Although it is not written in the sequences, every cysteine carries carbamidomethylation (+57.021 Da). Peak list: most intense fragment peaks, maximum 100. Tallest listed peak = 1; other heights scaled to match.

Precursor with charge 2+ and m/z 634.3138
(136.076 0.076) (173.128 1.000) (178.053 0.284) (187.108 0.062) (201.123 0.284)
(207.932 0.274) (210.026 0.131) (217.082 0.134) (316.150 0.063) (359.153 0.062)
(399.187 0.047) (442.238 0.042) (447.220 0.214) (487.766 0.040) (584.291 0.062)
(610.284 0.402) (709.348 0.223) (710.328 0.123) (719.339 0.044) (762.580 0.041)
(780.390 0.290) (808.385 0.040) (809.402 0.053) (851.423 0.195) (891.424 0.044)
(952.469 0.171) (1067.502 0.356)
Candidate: SIDTAAVYGNEK (secure, 99%)
Chemical formula: C54H86N14O21
Calculated mass: 1266.6092 Da
Matched intensity: 74%
Bond coverage: 7 of 11
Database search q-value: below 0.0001
Source protein: Oxidoreductase (RAM_34775, A0A9R0P331)
Residues whose order the peaks leave open: S1-I2, G9-K12
What each peak is:
  173.128 a2
  610.284 y5
  1067.502 y10
  780.390 y7
  201.123 b2
  709.348 y6
  447.220 y4
  851.423 y8
  952.469 y9
  217.082 int DT
  136.076 imm Y
  316.150 b3
  359.153 int DTAA
  399.187 b4-H2O

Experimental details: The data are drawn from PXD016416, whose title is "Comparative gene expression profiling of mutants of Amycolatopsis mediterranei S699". Species sampled: Amycolatopsis mediterranei S699. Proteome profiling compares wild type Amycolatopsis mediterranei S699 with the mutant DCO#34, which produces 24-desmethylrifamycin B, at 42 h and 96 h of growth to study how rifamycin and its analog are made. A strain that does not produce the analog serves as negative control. Recorded for this sample: material: cells. The digesting enzyme was trypsin. Run on Q Exactive.